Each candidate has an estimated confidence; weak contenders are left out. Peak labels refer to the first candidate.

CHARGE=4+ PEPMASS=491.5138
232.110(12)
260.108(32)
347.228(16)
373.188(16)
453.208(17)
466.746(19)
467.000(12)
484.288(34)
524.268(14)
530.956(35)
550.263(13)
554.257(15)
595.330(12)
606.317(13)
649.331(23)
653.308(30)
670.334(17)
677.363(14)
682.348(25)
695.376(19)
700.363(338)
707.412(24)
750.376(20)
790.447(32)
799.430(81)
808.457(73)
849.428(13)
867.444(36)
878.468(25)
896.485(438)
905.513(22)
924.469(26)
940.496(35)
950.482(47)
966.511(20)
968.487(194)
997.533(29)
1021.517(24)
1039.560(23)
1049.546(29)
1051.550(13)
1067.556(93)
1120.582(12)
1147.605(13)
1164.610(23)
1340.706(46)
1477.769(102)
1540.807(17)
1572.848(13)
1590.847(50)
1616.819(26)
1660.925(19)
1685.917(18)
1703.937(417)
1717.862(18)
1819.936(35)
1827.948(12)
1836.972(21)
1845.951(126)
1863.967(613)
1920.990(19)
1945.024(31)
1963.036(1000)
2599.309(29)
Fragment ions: 347.228 = y3 +VTK, 484.288 = y4 +H, 700.363 = y6 +SE, 799.430 = y7 +V, 896.485 = y8 +P, 997.533 = y9 +T, 1340.706 = y11 +EK[hydroxyisobutyryl], 1477.769 = y12 +H, 1590.847 = y13 +L, 530.956 = y13^3+, 1703.937 = y14 +L, 1863.967 = y15 +C[Carbamidomethyl], 466.746 = y15^4+, 260.108 = b2 +VC[Carbamidomethyl], 373.188 = b3 +L, 966.511 = b7, 1067.556 = b8 +T, 1164.610 = b9 +P, 1616.819 = b13, 606.317 = b15^3+ +VT, 682.348 = y6-H2O, 878.468 = y8-H2O, 1572.848 = y13-H2O, 1685.917 = y14-H2O, 1845.951 = y15-H2O, 1049.546 = b8-H2O, 232.110 = a2, 1039.560 = a8, 1963.036 = p, 453.208 = int VSEH, 524.268 = int C[Carbamidomethyl]LLH, 550.263 = int PVSEH, 649.331 = int PVSEHV, 467.000 = y15^4+ isotope
Shortlist:
1) VC[Carbamidomethyl]LLHEK[hydroxyisobutyryl]TPVSEHVTK - 0.90
Mods: carbamidomethylation on C2 and hydroxyisobutyrylation on K7
Formula: C86H143N23O27S
Mass error: +0.8 ppm
Cleavages seen: 12 of 15
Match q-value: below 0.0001
Protein: Albumin (Alb, P07724)
Residues: 484-499

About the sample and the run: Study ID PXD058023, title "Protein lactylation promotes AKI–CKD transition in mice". The sample is from Mus musculus. The protease here was trypsin. The instrument used was timsTOF Pro. Where isotope peaks gave a fragment's charge, it was converted to its singly charged m/z.